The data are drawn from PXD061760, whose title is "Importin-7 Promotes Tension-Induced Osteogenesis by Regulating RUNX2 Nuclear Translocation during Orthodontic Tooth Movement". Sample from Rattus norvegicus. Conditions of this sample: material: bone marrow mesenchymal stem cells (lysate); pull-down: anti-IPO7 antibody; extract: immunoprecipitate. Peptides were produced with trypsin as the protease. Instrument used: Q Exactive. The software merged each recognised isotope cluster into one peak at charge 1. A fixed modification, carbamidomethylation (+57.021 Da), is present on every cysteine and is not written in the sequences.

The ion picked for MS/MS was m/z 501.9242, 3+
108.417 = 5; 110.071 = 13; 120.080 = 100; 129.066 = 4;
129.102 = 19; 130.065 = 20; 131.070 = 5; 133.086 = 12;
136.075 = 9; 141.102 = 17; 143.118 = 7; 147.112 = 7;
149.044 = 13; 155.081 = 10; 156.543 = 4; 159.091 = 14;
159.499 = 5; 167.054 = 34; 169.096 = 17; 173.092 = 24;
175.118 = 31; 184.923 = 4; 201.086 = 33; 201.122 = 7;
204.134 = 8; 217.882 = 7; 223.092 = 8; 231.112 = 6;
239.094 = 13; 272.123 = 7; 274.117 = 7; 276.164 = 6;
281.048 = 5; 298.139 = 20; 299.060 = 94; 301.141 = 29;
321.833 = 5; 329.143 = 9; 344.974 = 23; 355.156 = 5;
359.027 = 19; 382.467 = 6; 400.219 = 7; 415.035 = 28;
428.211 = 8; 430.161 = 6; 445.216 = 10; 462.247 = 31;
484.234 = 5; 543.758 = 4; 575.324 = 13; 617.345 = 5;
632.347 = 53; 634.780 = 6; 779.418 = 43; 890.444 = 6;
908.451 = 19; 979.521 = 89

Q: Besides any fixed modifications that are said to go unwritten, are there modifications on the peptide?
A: No, none to report.

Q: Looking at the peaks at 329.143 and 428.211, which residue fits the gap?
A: Between the peaks lies a gap of 99.068, matching valine (V), for which the residue mass is 99.068.

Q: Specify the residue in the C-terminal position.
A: Arginine [R].

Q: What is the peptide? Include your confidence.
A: AEAGVPAEFGIWTR
How sure: 99%

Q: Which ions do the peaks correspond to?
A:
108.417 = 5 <unknown>; 110.071 = 13 <unknown>; 120.080 = 100 <F immonium>; 129.066 = 4 <unknown>;
129.102 = 19 <unknown>; 130.065 = 20 <unknown>; 131.070 = 5 <unknown>; 133.086 = 12 <unknown>;
136.075 = 9 <unknown>; 141.102 = 17 <unknown>; 143.118 = 7 <unknown>; 147.112 = 7 <unknown>;
149.044 = 13 <unknown>; 155.081 = 10 <unknown>; 156.543 = 4 <unknown>; 159.091 = 14 <W immonium>;
159.499 = 5 <unknown>; 167.054 = 34 <unknown>; 169.096 = 17 <unknown>; 173.092 = 24 <a2>;
175.118 = 31 <y1>; 184.923 = 4 <unknown>; 201.086 = 33 <b2>; 201.122 = 7 <unknown>;
204.134 = 8 <unknown>; 217.882 = 7 <unknown>; 223.092 = 8 <unknown>; 231.112 = 6 <unknown>;
239.094 = 13 <unknown>; 272.123 = 7 <b3>; 274.117 = 7 <unknown>; 276.164 = 6 <y2>;
281.048 = 5 <unknown>; 298.139 = 20 <int PAE>; 299.060 = 94 <unknown>; 301.141 = 29 <unknown>;
321.833 = 5 <unknown>; 329.143 = 9 <b4>; 344.974 = 23 <unknown>; 355.156 = 5 <unknown>;
359.027 = 19 <unknown>; 382.467 = 6 <unknown>; 400.219 = 7 <a5>; 415.035 = 28 <unknown>;
428.211 = 8 <b5>; 430.161 = 6 <unknown>; 445.216 = 10 <y3-17>; 462.247 = 31 <y3>;
484.234 = 5 <unknown>; 543.758 = 4 <unknown>; 575.324 = 13 <y4>; 617.345 = 5 <unknown>;
632.347 = 53 <y5>; 634.780 = 6 <unknown>; 779.418 = 43 <y6>; 890.444 = 6 <y7-18>;
908.451 = 19 <y7>; 979.521 = 89 <unknown>

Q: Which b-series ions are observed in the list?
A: b2, b3, b4 and b5.

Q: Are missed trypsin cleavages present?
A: No missed sites.

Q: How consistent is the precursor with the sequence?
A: Calc. m/z 501.9245, error -0.7 ppm.

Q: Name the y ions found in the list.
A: y1, y2, y3, y4, y5, y6 and y7.